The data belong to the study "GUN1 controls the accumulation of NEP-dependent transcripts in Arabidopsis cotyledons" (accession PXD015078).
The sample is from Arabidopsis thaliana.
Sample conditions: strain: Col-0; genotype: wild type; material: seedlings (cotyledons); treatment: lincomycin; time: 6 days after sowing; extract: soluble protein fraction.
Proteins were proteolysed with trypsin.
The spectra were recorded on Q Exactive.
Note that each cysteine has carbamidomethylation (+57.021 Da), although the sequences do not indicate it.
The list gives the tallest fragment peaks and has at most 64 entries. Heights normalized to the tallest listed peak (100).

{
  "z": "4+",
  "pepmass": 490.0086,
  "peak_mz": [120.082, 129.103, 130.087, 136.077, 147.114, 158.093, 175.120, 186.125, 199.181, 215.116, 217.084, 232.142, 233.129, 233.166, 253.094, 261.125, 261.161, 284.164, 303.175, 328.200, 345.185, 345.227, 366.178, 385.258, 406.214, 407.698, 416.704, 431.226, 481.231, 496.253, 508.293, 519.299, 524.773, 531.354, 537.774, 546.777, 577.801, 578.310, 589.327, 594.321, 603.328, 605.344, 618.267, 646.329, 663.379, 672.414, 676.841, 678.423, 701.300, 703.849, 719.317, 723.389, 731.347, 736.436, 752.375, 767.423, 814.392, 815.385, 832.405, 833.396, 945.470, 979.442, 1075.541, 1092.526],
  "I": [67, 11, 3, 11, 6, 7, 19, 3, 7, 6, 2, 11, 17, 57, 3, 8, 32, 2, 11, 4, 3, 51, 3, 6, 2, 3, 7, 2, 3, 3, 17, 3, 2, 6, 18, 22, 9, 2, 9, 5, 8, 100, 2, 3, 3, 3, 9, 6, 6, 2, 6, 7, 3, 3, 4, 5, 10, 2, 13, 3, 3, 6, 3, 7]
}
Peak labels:
175.12  y1 +R
232.14  y2 +G
345.23  y3 +L
508.29  y4 +Y
605.34  y5 +P
303.18  y5^2
752.38  y6 +M(ox)
261.16  b2 +LF
496.25  b8^2
546.78  b9^2 +T
603.33  b10^2 +L
676.84  b11^2 +M(ox)
158.09  y1-NH3
215.12  y2-NH3
328.20  y3-NH3
537.77  b9-H2O^2
594.32  b10-H2O^2
233.17  a2
217.08  internal-DT
233.13  internal-PY-CO
253.09  internal-DH
261.13  internal-PY
366.18  internal-LDH
120.08  immonium F
136.08  immonium Y
Candidate peptides:
1. LFILDHHDTLM(ox)PYLGR (0.99)
Mods: oxidation on M11 | Elemental formula: C90H137N23O24S | Precursor error: +6.4 ppm | Matched intensity: 72% | Cleavages seen: 9 of 15 | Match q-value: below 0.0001 | Neutral mass: 1956.005 Da | Order not fixed by the main ion series: L1-F2, I3-D8